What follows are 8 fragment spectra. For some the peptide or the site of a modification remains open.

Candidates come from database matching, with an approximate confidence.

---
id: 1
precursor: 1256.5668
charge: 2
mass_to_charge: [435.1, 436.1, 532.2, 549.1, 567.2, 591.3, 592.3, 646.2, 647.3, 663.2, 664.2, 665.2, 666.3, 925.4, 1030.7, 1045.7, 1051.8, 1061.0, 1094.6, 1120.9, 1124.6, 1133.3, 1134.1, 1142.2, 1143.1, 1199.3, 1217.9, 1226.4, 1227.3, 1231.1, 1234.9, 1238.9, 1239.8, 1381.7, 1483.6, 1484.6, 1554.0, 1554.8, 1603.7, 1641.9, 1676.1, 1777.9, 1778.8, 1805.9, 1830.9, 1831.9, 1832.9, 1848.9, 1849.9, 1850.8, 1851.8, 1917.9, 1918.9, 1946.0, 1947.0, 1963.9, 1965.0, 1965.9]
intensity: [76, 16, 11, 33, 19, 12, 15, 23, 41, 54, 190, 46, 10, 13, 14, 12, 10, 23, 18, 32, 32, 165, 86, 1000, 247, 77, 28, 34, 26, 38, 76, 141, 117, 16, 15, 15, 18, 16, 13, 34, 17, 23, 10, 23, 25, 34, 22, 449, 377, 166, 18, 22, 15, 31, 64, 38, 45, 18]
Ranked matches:
#1 NN(+0.98)YRNAHSATTWSGQ(+0.98)YVGGAEAR 0.40
#2 NN(+0.98)YRN(+0.98)AHSATTWSGQYVGGAEAR 0.30
#3 NNYRN(+0.98)AHSATTWSGQ(+0.98)YVGGAEAR 0.05
#4 N(+0.98)NYRN(+0.98)AHSATTWSGQYVGGAEAR 0.05
Localization is not certain.
Taxon: Streptomyces avidinii
Identified fragments under the best match:
532.2,b4-NH3+
549.1,b4+
646.2,b5-NH3+
663.2,b5+
1133.3,y21-H2O++
1142.2,y21++
1641.9,y16+
1831.9,y18-H2O+
1946.0,y19-H2O+
1947.0,y19-NH3+
1963.9,y19+
1965.0,y19+ iso1

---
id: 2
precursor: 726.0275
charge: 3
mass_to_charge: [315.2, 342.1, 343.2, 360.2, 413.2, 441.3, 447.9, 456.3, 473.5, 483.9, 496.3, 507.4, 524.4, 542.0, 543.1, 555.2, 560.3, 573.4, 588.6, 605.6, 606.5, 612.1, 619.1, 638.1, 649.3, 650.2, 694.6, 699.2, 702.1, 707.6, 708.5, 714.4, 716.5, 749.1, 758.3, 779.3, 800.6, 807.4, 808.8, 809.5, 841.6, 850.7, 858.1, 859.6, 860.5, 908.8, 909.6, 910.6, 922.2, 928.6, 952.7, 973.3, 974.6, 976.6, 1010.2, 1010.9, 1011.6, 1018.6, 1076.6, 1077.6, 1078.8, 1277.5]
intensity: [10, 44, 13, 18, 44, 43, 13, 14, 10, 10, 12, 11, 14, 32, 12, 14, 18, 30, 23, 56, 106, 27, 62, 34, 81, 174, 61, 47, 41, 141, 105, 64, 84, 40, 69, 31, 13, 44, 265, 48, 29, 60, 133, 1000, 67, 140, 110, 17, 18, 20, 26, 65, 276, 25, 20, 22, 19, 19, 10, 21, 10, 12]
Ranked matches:
#1 EVMVTTQEQTHISHEQIR(+10.01) 0.90
Elemental formula: C84[13C]6H148N24[15N]4O32S
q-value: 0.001
Taxon: Mus musculus
Identified fragments:
342.1,b3-H2O+
441.3,b4-H2O+
573.4,y14+++
606.5,y15+++
650.2,y16+++
694.6,y11++
758.3,y12++
779.3,y6+
808.8,y13++
859.6,y14++
908.8,y15++
974.6,y16++

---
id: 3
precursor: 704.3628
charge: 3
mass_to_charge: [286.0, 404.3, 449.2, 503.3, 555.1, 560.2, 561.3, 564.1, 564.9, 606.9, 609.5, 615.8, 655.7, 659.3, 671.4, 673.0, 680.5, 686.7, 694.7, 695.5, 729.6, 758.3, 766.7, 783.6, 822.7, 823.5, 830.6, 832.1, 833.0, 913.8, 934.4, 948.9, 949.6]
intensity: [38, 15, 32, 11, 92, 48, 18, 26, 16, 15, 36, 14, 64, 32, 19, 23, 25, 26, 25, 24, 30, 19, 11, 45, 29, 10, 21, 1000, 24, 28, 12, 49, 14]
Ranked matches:
#1 DVAYPPGPPSNAHVTDTTK(+8.01)K(+8.01) 0.90
Elemental formula: C80[13C]12H143N21[15N]4O31
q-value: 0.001
Taxon: Mus musculus
Identified fragments:
286.0,b3+
449.2,b4+
555.1,y16+++
783.6,y15++
832.1,y16++
913.8,y17++
948.9,y18++

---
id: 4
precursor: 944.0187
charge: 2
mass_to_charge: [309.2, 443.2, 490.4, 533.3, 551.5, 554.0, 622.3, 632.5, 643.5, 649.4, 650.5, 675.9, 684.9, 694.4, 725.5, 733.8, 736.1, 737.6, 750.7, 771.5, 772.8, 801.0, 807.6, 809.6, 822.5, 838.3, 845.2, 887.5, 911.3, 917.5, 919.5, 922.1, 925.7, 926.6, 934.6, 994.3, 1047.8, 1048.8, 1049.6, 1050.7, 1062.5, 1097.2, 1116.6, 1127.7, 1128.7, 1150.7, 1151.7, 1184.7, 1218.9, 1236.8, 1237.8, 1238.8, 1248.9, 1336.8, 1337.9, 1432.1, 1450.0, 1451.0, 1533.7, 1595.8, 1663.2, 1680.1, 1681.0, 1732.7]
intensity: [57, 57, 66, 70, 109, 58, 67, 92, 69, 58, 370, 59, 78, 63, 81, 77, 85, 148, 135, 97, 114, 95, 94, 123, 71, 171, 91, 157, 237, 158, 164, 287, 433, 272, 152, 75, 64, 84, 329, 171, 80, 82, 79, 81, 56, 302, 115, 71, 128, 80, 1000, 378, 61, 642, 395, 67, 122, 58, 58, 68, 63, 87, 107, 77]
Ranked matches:
#1 AK(+8.01)TEIVSTDYTTTLTVK(+8.01) 0.99
Elemental formula: C70[13C]12H139N15[15N]4O30
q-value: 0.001
Taxon: Mus musculus
Identified fragments:
309.2,b3+
533.3,b5-H2O+
551.5,b5+
632.5,b6-H2O+
650.5,b6+
725.5,y13++
737.6,b7+
771.5,y7+
934.6,y8+
1049.6,y9+
1050.7,y9+ iso1
1116.6,b10+
1150.7,y10+
1151.7,y10+ iso1
1237.8,y11+
1238.8,y11+ iso1
1336.8,y12+
1337.9,y12+ iso1
1450.0,y13+
1451.0,y13+ iso1
1680.1,y15+
1681.0,y15+ iso1

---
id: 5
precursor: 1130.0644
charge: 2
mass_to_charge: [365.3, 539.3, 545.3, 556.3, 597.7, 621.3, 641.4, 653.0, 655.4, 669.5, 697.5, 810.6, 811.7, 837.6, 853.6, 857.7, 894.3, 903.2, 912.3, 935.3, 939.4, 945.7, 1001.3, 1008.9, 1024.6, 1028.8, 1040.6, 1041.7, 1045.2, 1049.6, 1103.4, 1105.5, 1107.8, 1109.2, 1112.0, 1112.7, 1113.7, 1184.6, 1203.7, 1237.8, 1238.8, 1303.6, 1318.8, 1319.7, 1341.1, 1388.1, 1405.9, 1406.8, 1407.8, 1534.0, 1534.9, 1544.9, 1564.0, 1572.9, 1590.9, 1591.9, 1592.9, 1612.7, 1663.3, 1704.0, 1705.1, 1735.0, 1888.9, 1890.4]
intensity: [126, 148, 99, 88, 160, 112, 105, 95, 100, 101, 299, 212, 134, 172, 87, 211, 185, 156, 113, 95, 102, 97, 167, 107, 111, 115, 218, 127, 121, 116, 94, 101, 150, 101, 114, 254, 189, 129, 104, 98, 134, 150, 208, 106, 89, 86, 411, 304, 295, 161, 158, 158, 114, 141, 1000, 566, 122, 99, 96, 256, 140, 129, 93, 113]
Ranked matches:
#1 VAAENAIGQSDYTEIGDSVLAK(+8.01) 0.99
Elemental formula: C90[13C]6H155N23[15N]2O37
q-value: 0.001
Taxon: Mus musculus
Identified fragments:
539.3,b6-NH3+
556.3,b6+
641.4,a7+
669.5,b7+
697.5,y7+
810.6,y8+
811.7,y8+ iso1
837.6,b9-NH3+
1040.6,y10+
1041.7,y10+ iso1
1045.2,y20++
1203.7,y11+
1318.8,y12+
1319.7,y12+ iso1
1405.9,y13+
1406.8,y13+ iso1
1534.0,y14+
1534.9,y14+ iso1
1544.9,b15-H2O+
1572.9,y15-H2O+
1590.9,y15+
1591.9,y15+ iso1
1704.0,y16+
1705.1,y16+ iso1
1735.0,b17+

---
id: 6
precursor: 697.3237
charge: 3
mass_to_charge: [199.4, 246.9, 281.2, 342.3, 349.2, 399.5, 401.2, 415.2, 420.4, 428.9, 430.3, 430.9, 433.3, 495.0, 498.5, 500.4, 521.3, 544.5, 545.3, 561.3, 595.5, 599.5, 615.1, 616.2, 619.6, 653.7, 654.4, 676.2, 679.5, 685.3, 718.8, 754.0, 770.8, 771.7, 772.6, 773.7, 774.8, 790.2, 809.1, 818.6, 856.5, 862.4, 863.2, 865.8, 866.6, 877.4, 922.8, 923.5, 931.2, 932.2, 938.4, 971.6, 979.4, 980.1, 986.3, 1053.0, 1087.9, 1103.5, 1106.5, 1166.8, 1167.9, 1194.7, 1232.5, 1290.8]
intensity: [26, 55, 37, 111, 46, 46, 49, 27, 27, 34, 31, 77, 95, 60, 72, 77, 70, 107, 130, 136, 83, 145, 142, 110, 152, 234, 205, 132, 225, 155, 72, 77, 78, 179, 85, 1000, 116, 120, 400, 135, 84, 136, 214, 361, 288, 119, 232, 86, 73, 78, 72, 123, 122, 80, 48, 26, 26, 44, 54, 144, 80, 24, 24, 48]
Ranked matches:
#1 MDINAPDMDVQGPDWHLK(+8.01) 0.90
Elemental formula: C84[13C]6H136N22[15N]2O29S2
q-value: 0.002
Taxon: Mus musculus
Identified fragments:
246.9,b2+
342.3,b3-H2O+
430.9,y7++
495.0,y8++
544.5,y9++
545.3,b5+
653.7,y17+++
773.7,y13++
809.1,y14++
865.8,y15++
922.8,y16++
980.1,y17++

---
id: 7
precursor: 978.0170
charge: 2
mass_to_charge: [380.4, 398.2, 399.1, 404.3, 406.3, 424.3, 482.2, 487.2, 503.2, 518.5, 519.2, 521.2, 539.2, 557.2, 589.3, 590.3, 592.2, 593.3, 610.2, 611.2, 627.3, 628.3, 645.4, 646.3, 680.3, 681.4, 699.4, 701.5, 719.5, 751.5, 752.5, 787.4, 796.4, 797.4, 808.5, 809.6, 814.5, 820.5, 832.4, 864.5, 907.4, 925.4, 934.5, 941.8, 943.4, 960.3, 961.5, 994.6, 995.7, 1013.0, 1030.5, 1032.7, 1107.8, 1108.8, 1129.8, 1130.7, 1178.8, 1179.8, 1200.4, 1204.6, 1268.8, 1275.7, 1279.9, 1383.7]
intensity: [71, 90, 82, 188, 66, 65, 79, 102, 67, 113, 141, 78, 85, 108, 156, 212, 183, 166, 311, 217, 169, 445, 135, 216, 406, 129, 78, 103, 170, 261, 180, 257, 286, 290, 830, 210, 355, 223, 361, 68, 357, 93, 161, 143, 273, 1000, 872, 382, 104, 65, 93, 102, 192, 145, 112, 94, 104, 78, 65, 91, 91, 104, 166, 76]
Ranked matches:
#1 MSGIDATTALSVGAPDVTLK(+8.01) 0.90
Elemental formula: C77[13C]6H143N19[15N]2O30S
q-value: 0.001
Taxon: Mus musculus
Identified fragments:
557.2,b6-H2O+
680.3,y6+
681.4,y6+ iso1
751.5,y7+
808.5,y8+
809.6,y8+ iso1
820.5,a9+
907.4,y9+
943.4,b10-H2O+
994.6,y10+
995.7,y10+ iso1
1030.5,b11-H2O+
1107.8,y11+
1108.8,y11+ iso1
1178.8,y12+
1179.8,y12+ iso1
1204.6,b13+
1275.7,b14+
1279.9,y13+

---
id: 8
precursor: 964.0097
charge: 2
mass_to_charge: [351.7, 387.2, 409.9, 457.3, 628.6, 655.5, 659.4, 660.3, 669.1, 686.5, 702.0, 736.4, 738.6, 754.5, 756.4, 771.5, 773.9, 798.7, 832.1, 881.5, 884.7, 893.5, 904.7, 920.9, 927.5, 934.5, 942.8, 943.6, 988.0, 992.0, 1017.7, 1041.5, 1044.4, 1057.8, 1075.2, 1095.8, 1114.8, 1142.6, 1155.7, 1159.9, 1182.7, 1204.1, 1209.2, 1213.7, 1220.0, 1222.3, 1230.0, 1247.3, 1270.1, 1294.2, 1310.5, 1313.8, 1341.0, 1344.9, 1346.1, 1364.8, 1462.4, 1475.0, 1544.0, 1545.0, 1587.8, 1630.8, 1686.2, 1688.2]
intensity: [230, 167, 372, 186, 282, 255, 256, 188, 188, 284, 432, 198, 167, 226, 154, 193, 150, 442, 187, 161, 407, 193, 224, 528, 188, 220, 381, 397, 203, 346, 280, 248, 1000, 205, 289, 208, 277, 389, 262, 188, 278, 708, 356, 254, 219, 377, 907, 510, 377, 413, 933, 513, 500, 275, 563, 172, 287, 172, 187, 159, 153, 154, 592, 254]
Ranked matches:
#1 LQVELDSVTGLLSQSDSK(+8.01) 0.60
Identified fragments:
659.4,y6+
884.7,b8+
942.8,y9+
1230.0,y12+
1344.9,y13+
1686.2,y16+

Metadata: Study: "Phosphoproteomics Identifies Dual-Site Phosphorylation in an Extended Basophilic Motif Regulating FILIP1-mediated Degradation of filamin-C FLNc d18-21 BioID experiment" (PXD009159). The sample derives from Mus musculus. The sample: strain: C2; material: myotubes; treatment: electrical pulse stimulation 4 h; time: differentiation day 4; extract: streptavidin pull-down of biotinylated proteins; mixed conditions: BirA* control, BirA*-FLNc d18-21 with biotin, BirA*-FLNc d18-21 without biotin. Proteins were proteolysed with trypsin. Measurements were performed with LTQ Orbitrap Elite as the instrument. Fragment tolerance: 0.5 m/z.